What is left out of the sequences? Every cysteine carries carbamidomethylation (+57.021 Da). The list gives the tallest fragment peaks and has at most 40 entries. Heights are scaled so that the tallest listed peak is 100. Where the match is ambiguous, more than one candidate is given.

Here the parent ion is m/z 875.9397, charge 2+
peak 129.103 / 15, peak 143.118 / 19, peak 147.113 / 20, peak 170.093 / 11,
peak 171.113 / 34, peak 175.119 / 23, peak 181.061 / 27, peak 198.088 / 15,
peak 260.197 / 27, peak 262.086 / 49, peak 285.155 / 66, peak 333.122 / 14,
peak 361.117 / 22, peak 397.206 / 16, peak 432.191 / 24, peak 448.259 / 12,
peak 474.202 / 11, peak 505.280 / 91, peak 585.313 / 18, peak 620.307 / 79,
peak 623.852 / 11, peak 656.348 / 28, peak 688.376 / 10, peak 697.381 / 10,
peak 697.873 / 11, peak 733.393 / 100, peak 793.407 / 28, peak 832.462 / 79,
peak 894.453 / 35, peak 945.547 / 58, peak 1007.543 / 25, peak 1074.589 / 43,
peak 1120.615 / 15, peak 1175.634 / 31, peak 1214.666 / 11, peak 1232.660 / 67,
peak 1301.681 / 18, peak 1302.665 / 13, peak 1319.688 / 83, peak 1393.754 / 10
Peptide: VANM(ox)SGTELVIDGGMLK
Probability: 0.99
PTMs: oxidation on M4 | Elemental formula: C73H127N19O26S2 | Calculated monoisotopic mass: 1749.8641 Da | Error: +0.4 ppm | Intensity explained: 75% | Bond coverage: 14 of 16 | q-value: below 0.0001 | Protein's organism: Frankia alni | Precursor neutral mass: 1749.865 Da | Order not fixed by the main ion series: V1-A2, G14-M15
Interpreted peaks:
- 129.103: y1-H2O
- 143.118: a2
- 147.113: y1
- 171.113: b2
- 260.197: y2
- 262.086: int NM(ox)
- 285.155: b3
- 333.122: int ANM(ox)
- 361.117: int DGGM
- 432.191: b4
- 448.259: y4
- 505.280: y5
- 620.307: y6
- 733.393: y7
- 832.462: y8
- 945.547: y9
- 1074.589: y10
- 1175.634: y11
- 1232.660: y12
- 1301.681: y13-H2O
- 1302.665: y13-NH3
- 1319.688: y13
Likely interfering peptide: VRPAGPVGGTATVTELLLTHAAGNPAR, 3+, precursor 876.15. Ions: y1 175.119, y6 585.313, y7 656.348, y8 793.407, y9 894.453, y10 1007.543

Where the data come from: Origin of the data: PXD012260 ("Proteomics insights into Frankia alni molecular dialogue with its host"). Organism: Frankia alni ACN14a. The sample: strain: ACN14a. Proteolysis was carried out with trypsin. The experiment used Q Exactive as its mass spectrometer.